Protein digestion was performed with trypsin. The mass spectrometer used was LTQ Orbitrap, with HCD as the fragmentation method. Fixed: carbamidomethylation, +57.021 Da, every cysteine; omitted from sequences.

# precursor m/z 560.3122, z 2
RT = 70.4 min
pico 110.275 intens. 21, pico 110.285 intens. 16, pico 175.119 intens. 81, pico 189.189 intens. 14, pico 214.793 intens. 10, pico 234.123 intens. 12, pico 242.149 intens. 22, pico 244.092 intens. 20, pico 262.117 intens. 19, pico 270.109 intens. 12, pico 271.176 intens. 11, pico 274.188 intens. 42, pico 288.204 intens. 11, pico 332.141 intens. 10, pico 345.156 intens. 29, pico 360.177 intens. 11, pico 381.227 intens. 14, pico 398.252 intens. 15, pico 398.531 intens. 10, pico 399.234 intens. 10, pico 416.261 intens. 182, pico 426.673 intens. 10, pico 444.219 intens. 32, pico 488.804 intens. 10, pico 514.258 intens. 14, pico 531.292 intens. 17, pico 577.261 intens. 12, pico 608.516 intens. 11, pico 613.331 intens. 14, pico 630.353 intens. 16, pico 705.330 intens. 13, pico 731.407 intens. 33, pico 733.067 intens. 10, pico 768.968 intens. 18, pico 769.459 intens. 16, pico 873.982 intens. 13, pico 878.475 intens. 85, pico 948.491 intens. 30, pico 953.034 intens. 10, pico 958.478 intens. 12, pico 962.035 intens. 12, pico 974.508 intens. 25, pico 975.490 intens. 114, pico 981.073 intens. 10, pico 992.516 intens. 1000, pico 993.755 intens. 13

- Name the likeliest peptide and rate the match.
  (me2)-VNFTVDQIR
Confidence: 0.90

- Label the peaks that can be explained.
  175.119 y1 | 288.204 y2 | 416.261 y3 | 531.292 y4 | 630.353 y5 | 731.407 y6 | 878.475 y7 | 992.516 y8 | 242.149 b2 | 271.176 y2-NH3 | 398.252 y3-H2O | 399.234 y3-NH3 | 514.258 y4-NH3 | 613.331 y5-NH3 | 974.508 y8-H2O | 975.490 y8-NH3 | 234.123 NF-CO internal | 244.092 DQ internal | 262.117 NF internal